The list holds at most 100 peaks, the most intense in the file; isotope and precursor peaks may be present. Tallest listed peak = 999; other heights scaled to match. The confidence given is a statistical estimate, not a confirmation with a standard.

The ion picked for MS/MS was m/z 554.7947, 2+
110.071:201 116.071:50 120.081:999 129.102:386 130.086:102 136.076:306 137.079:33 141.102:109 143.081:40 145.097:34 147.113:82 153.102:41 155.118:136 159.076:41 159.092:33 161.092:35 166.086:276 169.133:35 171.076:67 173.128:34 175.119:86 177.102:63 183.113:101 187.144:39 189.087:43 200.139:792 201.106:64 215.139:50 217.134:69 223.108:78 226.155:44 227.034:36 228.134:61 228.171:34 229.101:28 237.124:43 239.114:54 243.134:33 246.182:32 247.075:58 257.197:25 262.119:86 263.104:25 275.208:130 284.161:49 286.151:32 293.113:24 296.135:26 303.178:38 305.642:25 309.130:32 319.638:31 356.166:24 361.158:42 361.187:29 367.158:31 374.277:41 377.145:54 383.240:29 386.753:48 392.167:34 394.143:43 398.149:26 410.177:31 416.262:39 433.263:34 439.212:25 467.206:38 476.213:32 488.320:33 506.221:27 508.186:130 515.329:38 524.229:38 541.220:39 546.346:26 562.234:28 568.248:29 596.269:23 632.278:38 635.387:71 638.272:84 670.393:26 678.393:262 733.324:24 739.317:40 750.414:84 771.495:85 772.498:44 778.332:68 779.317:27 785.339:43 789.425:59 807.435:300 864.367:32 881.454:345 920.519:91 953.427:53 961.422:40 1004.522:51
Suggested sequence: NIMDFNVKK
Match confidence: 99%
Lower-ranked matches: nothing close
Chemical formula: C49H81N13O14S; Matched intensity: 42%; Bond coverage: 7 of 8; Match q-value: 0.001; Order not shown by the fragments: N1-I2
Fragment matches: 120.081 = imm. F | 129.102 = y1-H2O+ | 130.086 = y1-NH3+ | 147.113 = y1+ | 200.139 = a2+ | 228.134 = b2+ | 257.197 = y2-H2O+ | 275.208 = y2+ | 361.187 = FNV internal | 374.277 = y3+ | 377.145 = DFN internal | 394.143 = MDF internal | 476.213 = DFNV internal | 488.320 = y4+ | 508.186 = MDFN internal | 635.387 = y5+ | 750.414 = y6+ | 881.454 = y7+

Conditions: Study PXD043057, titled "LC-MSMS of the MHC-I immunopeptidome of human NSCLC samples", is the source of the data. The sample comes from Homo sapiens. Recorded for this sample: material: lung tumor tissue; clinical group: non-small cell lung carcinoma; extract: MHC class I immunoprecipitation (W6/32), eluted peptides. Digestion: none; peptides measured without protease treatment. Spectra from orbitrap.